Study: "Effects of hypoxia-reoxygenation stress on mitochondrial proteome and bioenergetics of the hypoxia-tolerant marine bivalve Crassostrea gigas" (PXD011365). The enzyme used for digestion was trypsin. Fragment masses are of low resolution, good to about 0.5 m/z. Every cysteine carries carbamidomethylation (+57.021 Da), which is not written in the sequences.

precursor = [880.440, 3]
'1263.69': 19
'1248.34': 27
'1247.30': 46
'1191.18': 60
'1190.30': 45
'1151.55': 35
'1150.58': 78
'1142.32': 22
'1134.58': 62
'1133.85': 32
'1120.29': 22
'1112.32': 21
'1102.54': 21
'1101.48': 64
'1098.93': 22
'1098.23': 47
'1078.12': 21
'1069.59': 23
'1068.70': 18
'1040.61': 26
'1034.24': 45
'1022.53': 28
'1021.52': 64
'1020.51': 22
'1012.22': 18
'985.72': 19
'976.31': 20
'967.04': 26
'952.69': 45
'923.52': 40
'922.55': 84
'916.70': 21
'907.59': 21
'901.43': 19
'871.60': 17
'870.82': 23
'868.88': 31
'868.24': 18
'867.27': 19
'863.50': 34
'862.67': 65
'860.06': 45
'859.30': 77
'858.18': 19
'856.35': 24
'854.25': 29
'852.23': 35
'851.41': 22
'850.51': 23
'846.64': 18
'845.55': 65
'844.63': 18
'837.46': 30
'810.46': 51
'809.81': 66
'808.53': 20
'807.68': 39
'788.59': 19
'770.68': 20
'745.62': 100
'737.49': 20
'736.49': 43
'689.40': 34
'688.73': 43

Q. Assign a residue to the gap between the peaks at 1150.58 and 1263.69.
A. The residue mass of leucine or isoleucine (L/I) is 113.08, which matches the gap of 113.11.

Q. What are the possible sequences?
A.
  DAAVEATDKAEFQIEVDAYEAILK (confidence 99%)

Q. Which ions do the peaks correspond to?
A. b13++ = 688.73, y6 = 736.49, y6 13C = 737.49, b14++ = 745.62, b15++ = 809.81, b16-H2O++ = 850.51, b16++ = 859.30, b9 = 901.43, y8 = 922.55, y8 13C = 923.52, b18++ = 952.69, y9 = 1021.52, y9 13C = 1022.53, b19++ = 1034.24, b11 = 1101.48, b11 13C = 1102.54, y20++ = 1142.32, y10 = 1150.58, y10 13C = 1151.55, b23++ = 1247.30, y11 = 1263.69

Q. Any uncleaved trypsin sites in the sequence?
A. The number of missed sites is 1: after K9.